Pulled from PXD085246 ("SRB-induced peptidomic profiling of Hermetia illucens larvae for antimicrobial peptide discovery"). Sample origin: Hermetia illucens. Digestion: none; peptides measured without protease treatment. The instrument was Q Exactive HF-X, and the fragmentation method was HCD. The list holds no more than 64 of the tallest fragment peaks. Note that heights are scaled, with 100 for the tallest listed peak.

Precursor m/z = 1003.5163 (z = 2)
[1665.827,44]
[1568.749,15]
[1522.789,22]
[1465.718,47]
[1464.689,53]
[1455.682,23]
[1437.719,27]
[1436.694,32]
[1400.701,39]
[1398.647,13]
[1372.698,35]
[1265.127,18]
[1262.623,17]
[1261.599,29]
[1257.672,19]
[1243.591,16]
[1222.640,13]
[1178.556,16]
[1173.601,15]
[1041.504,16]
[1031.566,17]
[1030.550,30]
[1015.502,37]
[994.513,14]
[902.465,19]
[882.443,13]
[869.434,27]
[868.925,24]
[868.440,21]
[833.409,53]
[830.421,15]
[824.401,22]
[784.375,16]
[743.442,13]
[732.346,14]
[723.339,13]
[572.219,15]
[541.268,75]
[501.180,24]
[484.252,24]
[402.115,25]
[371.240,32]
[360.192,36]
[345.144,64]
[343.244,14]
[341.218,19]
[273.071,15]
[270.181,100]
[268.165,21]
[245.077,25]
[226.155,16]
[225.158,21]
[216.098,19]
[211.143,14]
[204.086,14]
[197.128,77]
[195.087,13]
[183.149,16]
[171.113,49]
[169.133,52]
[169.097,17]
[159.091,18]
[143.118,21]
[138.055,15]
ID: GLVAPLGHGYSGLGWGHSGLA
Conf.: firm
Intensity explained: 41%; Precursor neutral mass: 2005.018 Da; Order taken from the database: G1-L2, G9-Y10, S11-L13, G14-W15, S18-G19, L20-A21
Annotated peaks: y5 (484.252); y6 (541.268); y8 (784.375); y11 (1041.504); y13 (1261.599); y14 (1398.647); y15 (1455.682); y16 (1568.749); y17 (1665.827); y17 2+ (833.409); y18 2+ (868.925); b2 (171.113); b3 (270.181); b4 (341.218); b13 (1222.640); b16 (1522.789); b17 2+ (830.421); b19 2+ (902.465); y13-H2O (1243.591); y17-H2O 2+ (824.401); a2 (143.118); precursor-H2O 2+ (994.513); internal-VAP (268.165); immonium W (159.091); y18 2+ iso1 (869.434)